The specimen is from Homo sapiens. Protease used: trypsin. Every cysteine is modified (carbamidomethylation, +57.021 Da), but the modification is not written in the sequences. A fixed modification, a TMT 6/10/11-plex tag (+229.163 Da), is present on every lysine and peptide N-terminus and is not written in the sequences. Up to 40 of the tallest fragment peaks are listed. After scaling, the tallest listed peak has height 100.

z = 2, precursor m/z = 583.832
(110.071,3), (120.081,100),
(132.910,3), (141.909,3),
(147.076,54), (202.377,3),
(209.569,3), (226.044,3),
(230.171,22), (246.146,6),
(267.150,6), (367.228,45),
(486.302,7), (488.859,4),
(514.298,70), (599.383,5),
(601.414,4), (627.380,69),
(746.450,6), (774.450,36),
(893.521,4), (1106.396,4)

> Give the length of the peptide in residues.
7 residues in total.

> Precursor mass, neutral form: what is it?
1165.649 Da. Working: subtract the proton mass 1.00728 from the m/z, then multiply by 2.

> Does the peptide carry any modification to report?
None.

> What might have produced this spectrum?
HFIFFVQ (confidence 98%)

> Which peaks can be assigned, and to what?
- y1 +Q, 147.08
- y2 +V, 246.15
- b1 +H, 367.23
- b2 +F, 514.30
- b3 +I, 627.38
- b4 +F, 774.45
- a2, 486.30
- a3, 599.38
- a4, 746.45
- imm(H), 110.07
- imm(F), 120.08
- intact tag, 230.17

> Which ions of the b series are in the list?
b1, b2, b3 and b4.

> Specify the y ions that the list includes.
y1 and y2.